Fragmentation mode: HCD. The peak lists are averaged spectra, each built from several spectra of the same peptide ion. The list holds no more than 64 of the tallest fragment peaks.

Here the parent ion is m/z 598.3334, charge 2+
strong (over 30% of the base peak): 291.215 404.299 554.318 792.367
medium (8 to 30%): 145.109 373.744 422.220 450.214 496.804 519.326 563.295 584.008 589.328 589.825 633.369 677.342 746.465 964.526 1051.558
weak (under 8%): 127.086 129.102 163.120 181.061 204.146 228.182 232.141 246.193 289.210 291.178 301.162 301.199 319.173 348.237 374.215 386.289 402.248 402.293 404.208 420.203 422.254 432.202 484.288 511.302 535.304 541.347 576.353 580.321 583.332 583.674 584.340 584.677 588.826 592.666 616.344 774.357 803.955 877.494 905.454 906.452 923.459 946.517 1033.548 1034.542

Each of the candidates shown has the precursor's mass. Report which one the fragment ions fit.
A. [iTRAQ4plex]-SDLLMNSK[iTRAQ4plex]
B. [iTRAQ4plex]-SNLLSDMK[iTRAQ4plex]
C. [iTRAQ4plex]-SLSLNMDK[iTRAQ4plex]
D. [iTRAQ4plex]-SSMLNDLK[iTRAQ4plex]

(D)

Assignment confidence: 99%
Assigned peaks: y1 (291.215), y2 (404.299), y3 (519.326), y4 (633.369), y6 (877.494), y7 (964.526), b1 (232.141), b2 (319.173), b3 (450.214), b4 (563.295), b5 (677.342), b6 (792.367), b7 (905.454), y2-H2O (386.289), y4-NH3 (616.344), y7-H2O (946.517), b2-H2O (301.162), b3-H2O (432.202), b6-H2O (774.357), a1 (204.146), a2 (291.178), a3 (422.220), a4 (535.304), precursor-H2O^2 (589.328), precursor-NH3^2 (589.825), whole tag (145.109), b7 iso1 (906.452)